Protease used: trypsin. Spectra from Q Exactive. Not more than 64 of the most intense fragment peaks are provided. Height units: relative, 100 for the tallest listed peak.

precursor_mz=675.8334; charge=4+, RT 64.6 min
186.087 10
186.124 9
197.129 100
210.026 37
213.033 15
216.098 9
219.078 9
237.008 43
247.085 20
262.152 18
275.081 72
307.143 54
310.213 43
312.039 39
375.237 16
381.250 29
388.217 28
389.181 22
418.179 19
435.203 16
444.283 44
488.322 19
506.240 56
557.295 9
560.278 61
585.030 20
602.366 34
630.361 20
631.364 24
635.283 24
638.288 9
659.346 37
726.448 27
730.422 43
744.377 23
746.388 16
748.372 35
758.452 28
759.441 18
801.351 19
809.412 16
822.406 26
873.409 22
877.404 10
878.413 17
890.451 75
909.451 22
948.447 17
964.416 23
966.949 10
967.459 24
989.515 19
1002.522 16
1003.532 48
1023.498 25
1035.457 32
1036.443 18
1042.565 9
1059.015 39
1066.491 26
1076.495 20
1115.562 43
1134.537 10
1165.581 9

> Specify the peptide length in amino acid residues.
It has 23 residues.

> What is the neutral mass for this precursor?
2699.304 Da; that is (m/z − 1.00728) times 4.

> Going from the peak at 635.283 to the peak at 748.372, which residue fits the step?
Difference 113.089, in line with leucine or isoleucine (L/I) (residue mass 113.084).

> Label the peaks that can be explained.
307.143 y2; 435.203 y3; 506.240 y4; 635.283 y5; 748.372 y6; 877.404 y7; 948.447 y8; 1076.495 y9; 909.451 y15++; 966.949 y16++; 1023.498 y17++; 1059.015 y18++; 1115.562 y19++; 809.412 y21+++; 275.081 b2; 418.179 y3-NH3; 638.288 b6-NH3; 746.388 b13-H2O++; 247.085 a2; 310.213 internal-PVL; 381.250 internal-PVLA

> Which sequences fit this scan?
- NC[Carbamidomethyl]PVLAIDNVRKEDQAELEAQC[Carbamidomethyl]K (prob. 0.99)

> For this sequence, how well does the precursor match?
Calculated m/z 675.8325 implies an error of +1.4 ppm.

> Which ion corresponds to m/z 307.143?
At m/z 307.143 the ion is y2, which denotes the last 2 residues (CK), charge 1+.

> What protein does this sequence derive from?
60S ribosomal protein L7a (BN1205_073140, B9PKF7), residues 205 to 227.